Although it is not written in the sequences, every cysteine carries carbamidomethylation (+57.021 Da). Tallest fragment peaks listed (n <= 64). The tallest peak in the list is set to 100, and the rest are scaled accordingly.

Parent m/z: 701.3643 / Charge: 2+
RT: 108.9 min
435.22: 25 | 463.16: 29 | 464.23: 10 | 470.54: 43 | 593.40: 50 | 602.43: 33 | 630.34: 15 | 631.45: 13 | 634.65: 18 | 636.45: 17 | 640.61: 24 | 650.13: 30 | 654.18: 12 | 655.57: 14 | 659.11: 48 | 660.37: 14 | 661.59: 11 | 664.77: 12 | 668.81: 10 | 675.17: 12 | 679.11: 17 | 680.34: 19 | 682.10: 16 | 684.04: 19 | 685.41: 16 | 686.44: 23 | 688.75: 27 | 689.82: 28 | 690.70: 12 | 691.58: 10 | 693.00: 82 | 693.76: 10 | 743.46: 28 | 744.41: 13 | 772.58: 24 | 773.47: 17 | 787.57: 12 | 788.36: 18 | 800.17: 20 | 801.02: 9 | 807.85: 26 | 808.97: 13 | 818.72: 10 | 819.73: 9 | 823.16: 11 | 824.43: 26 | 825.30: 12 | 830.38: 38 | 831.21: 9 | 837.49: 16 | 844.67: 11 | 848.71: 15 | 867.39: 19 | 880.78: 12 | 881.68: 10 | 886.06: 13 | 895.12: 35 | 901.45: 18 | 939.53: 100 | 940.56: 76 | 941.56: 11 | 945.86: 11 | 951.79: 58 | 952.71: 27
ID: [Gln->pyro-Glu]-QMGYPVLNVNGVK 0.85; alternatively something unlisted 0.15
PTMs: cyclisation to pyroglutamate on the N-terminus | Monoisotopic mass: 1400.7122 Da | Error: +1.3 ppm | Cleavages seen: 3 of 12 | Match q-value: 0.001 | Protein: Glutamyl aminopeptidase (ENPEP, Q07075) | Protein positions: 541-553 | Neutral mass: 1400.714 Da | Stretches of unproven order: Q1-Y4, P5-V6, N8-K13
Peak identities: 630.34 = y(6), 743.46 = y(7), 939.53 = y(9), 470.54 = y(9)^2+, 463.16 = b(4), 464.23 = b(4) 13C, 744.41 = y(7) 13C, 940.56 = y(9) 13C

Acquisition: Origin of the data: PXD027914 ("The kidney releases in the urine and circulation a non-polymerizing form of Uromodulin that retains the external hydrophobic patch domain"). Taxon: Homo sapiens. Sample details: method: Orbitrap Fusion Lumos, trypsin digest, CID. Proteolysis was carried out with trypsin. MS2 fragmentation method: CID. Fragments were measured at unit resolution, so match them within 0.5 m/z.